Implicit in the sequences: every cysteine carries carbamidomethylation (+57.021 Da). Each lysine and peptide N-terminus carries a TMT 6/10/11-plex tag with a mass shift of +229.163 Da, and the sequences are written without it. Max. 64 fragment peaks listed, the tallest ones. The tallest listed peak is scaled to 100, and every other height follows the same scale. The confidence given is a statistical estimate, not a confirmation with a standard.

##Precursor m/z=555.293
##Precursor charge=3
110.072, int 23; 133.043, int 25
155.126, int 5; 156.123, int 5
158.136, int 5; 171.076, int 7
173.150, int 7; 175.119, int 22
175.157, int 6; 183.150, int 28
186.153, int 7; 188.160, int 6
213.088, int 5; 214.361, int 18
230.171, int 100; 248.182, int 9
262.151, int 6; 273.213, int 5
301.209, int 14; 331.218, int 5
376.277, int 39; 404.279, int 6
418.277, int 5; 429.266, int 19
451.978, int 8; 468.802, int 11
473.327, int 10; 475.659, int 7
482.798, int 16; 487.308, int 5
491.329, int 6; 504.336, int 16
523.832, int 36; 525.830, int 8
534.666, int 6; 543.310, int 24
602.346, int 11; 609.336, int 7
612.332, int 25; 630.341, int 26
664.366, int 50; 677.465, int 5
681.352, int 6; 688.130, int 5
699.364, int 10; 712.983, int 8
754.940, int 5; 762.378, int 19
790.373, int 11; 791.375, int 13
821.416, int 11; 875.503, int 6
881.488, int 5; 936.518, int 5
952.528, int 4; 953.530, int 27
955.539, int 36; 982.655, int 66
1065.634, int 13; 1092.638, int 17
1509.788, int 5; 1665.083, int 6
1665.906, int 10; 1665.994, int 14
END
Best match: AQNSCPICQK
Est. probability: 99%
Chemical formula: C63[13C]8H120N18[15N]2O21S2
Monoisotopic mass: 1662.8587 Da
Share of listed intensity explained: 41%
Bond coverage: 8 of 9
Species: Homo sapiens
Precursor neutral mass: 1662.857 Da
Annotated peaks: 376.277 y1, 504.336 y2, 664.366 y3, 301.209 b1, 429.266 b2, 543.310 b3, 630.341 b4, 790.373 b5, 487.308 y2-17, 612.332 b4-18, 273.213 a1, 602.346 a4, 762.378 a5, 133.043 C(cam) immonium, 230.171 tag ion

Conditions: Taxonomy: Homo sapiens. The sample: strain: iPSC line with NKX2-1 GFP and SFTPC tdTomato reporters; material: iPSC-derived alveolar epithelial type 2 cells; genotype: doxycycline-inducible KRAS G12D in AAVS1; extract: whole proteome; tmt mix: doxycycline vs vehicle. Peptides were produced with trypsin as the protease. Measured on Q Exactive HF-X. These are deconvoluted peaks, so an ion of higher charge, the precursor included, can appear at its 1+ m/z.